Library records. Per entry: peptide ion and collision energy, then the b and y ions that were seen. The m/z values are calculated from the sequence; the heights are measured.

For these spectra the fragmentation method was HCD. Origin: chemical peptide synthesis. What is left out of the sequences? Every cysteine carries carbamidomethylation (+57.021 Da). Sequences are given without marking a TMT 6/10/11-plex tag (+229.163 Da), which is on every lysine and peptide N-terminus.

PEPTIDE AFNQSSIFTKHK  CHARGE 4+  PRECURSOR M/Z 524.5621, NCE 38
mz:257.1710; abundance:17; id:y2^2 / mz:301.2073; abundance:29; id:b1 / mz:373.5744; abundance:6; id:y5^3 / mz:376.2757; abundance:100; id:y1 / mz:435.7999; abundance:13; id:y3^2
mz:448.2757; abundance:37; id:b2 / mz:486.3238; abundance:31; id:y4^2 / mz:513.3347; abundance:40; id:y2 / mz:559.8580; abundance:75; id:y5^2 / mz:562.3187; abundance:33; id:b3
mz:616.4000; abundance:31; id:y6^2 / mz:659.9160; abundance:29; id:y7^2 / mz:690.3773; abundance:13; id:b4 / mz:703.4320; abundance:17; id:y8^2 / mz:777.4092; abundance:6; id:b5
mz:864.4413; abundance:10; id:b6

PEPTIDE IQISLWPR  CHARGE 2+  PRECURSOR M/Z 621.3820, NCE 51
mz:175.1190; abundance:41; id:y1 / mz:272.1717; abundance:34; id:y2 / mz:343.2543; abundance:58; id:b1 / mz:458.2510; abundance:6; id:y3 / mz:471.3128; abundance:100; id:b2
mz:571.3351; abundance:4; id:y4 / mz:584.3969; abundance:38; id:b3 / mz:658.3671; abundance:3; id:y5 / mz:671.4290; abundance:43; id:b4 / mz:771.4512; abundance:2; id:y6
mz:784.5130; abundance:3; id:b5 / mz:899.5098; abundance:3; id:y7

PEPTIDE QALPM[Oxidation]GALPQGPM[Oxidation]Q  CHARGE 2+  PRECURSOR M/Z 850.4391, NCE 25
mz:294.1118; abundance:3; id:y2 / mz:358.2288; abundance:2; id:b1 / mz:391.1646; abundance:21; id:y3 / mz:429.2659; abundance:4; id:b2 / mz:448.1860; abundance:31; id:y4
mz:542.3500; abundance:29; id:b3 / mz:576.2446; abundance:2; id:y5 / mz:673.2974; abundance:100; id:y6 / mz:786.3815; abundance:8; id:y7 / mz:843.4596; abundance:1; id:b6
mz:914.4967; abundance:20; id:b7 / mz:1027.5808; abundance:88; id:b8 / mz:1124.6335; abundance:1; id:b9 / mz:1158.5282; abundance:5; id:y11 / mz:1252.6921; abundance:14; id:b10
mz:1309.7136; abundance:9; id:b11

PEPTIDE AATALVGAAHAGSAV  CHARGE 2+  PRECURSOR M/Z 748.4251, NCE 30
mz:301.2073; abundance:8; id:b1 / mz:372.2444; abundance:6; id:b2 / mz:404.2140; abundance:5; id:y5 / mz:473.2921; abundance:6; id:b3 / mz:541.2729; abundance:29; id:y6
mz:544.3292; abundance:13; id:b4 / mz:546.8218; abundance:100; id:b10^2 / mz:582.3403; abundance:84; id:b11^2 / mz:610.8511; abundance:58; id:b12^2 / mz:612.3100; abundance:9; id:y7
mz:654.3671; abundance:59; id:b13^2 / mz:657.4133; abundance:25; id:b5 / mz:683.3471; abundance:3; id:y8 / mz:689.8857; abundance:39; id:b14^2 / mz:740.3686; abundance:11; id:y9
mz:756.4817; abundance:26; id:b6 / mz:813.5032; abundance:13; id:b7 / mz:839.4370; abundance:5; id:y10 / mz:884.5403; abundance:29; id:b8 / mz:952.5211; abundance:2; id:y11
mz:955.5774; abundance:67; id:b9 / mz:1023.5582; abundance:2; id:y12 / mz:1092.6364; abundance:5; id:b10 / mz:1124.6058; abundance:2; id:y13 / mz:1195.6429; abundance:3; id:y14

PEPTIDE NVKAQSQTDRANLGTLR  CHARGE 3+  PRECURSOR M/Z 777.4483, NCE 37
mz:175.1190; abundance:100; id:y1 / mz:288.2030; abundance:7; id:y2 / mz:344.2131; abundance:34; id:b1 / mz:400.7733; abundance:7; id:b3^2 / mz:436.2919; abundance:10; id:b4^2
mz:443.2816; abundance:14; id:b2 / mz:446.2722; abundance:10; id:y4 / mz:450.7723; abundance:79; id:y8^2 / mz:500.3212; abundance:17; id:b5^2 / mz:543.8372; abundance:7; id:b6^2
mz:607.8665; abundance:7; id:b7^2 / mz:658.3903; abundance:3; id:b8^2 / mz:673.3992; abundance:3; id:y6 / mz:715.9038; abundance:21; id:b9^2 / mz:744.4363; abundance:28; id:y7
mz:793.9543; abundance:10; id:b10^2 / mz:800.5394; abundance:7; id:b3 / mz:871.5765; abundance:3; id:b4 / mz:900.5374; abundance:10; id:y8 / mz:944.5317; abundance:3; id:y15^2
mz:994.0659; abundance:3; id:y16^2 / mz:1022.0710; abundance:10; id:b15^2 / mz:1078.6130; abundance:45; id:b16^2